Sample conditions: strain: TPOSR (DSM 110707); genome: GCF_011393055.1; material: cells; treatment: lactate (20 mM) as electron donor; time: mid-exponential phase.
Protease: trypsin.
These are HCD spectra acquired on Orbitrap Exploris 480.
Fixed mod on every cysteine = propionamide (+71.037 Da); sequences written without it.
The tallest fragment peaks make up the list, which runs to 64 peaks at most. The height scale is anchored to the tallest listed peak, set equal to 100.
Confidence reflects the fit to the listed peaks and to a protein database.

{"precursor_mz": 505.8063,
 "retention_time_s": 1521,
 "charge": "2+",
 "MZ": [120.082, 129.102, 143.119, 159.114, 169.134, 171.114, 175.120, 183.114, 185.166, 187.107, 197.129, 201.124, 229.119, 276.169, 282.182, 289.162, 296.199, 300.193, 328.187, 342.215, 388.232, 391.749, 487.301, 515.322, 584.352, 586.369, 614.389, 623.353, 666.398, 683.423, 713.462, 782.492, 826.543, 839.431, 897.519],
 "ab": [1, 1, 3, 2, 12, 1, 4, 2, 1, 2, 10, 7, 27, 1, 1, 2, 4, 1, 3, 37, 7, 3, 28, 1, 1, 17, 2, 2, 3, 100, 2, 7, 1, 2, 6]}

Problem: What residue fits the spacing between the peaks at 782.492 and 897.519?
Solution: Subtraction gives 115.027, which matches the residue mass of aspartate (D) (115.027).

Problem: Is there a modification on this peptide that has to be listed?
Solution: No modification to report.

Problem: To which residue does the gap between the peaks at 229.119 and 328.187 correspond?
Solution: The peaks are 99.068 apart, matching valine (V) with residue mass 99.068.

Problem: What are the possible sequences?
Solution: {"LDVPVVVNR": 0.99}

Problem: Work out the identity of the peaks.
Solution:
internal VP-CO 169.134
y1 175.120
internal VP 197.129
a2 201.124
b2 229.119
y2 289.162
internal VPV 296.199
a3 300.193
b3 328.187
y6²⁺ 342.215
y3 388.232
y7²⁺ 391.749
y4 487.301
y5 586.369
y6-NH3 666.398
y6 683.423
y7 782.492
y8 897.519

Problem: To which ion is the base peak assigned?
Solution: For m/z 683.423, the assignment is y6: the last 6 residues (PVVVNR), charge 1+.